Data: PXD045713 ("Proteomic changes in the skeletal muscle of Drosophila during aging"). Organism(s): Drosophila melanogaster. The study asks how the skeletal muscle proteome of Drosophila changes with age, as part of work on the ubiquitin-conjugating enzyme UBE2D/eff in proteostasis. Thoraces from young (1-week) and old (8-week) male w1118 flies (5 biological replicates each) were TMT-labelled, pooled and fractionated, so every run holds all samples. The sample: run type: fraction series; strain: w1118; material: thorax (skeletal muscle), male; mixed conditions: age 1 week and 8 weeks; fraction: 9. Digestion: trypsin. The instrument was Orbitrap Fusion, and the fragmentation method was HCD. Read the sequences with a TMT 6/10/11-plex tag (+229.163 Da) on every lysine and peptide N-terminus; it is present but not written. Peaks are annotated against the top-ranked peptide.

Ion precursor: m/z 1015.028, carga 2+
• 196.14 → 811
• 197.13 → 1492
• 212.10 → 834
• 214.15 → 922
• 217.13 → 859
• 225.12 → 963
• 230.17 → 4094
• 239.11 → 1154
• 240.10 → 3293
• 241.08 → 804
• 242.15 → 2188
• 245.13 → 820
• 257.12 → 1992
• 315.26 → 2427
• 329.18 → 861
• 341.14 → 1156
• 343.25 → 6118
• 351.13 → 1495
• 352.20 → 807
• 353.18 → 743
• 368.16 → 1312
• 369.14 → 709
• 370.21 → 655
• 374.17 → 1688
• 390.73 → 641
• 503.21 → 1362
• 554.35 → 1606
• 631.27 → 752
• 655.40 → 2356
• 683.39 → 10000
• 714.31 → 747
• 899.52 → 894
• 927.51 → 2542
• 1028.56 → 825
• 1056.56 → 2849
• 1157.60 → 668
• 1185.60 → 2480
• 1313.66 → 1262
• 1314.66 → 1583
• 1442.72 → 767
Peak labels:
- b1, 343.25
- b3, 554.35
- b4, 683.39
- b6, 927.51
- b7, 1056.56
- b8, 1185.60
- b9, 1313.66
- y3-H2O, 329.18
- a1, 315.26
- a4, 655.40
- a6, 899.52
- a7, 1028.56
- a8, 1157.60
- PN internal, 212.10
- QL-CO internal, 214.15
- PF-CO internal, 217.13
- QL internal, 242.15
- PF internal, 245.13
- QQ internal, 257.12
- PNE internal, 341.14
- QQL internal, 370.21
- EPF internal, 374.17
- EPFE internal, 503.21
- PFEEQ internal, 631.27
- PNEPFE internal, 714.31
- cleaved tag, 230.17
- b9 isotope, 1314.66
Putative IDs:
- LPNEPFEEQQQLQLS, 0.99
PTMs: only the fixed ones
Monoisotopic mass: 2028.0367 Da
Bonds covered: 7 of 14
From protein: Large ribosomal subunit protein mL39 (mRpL39, Q9VUJ0)
Protein positions: 319-333
Neutral mass: 2028.041 Da
Order not shown by the fragments: P2-N3, P5-F6, Q10-S15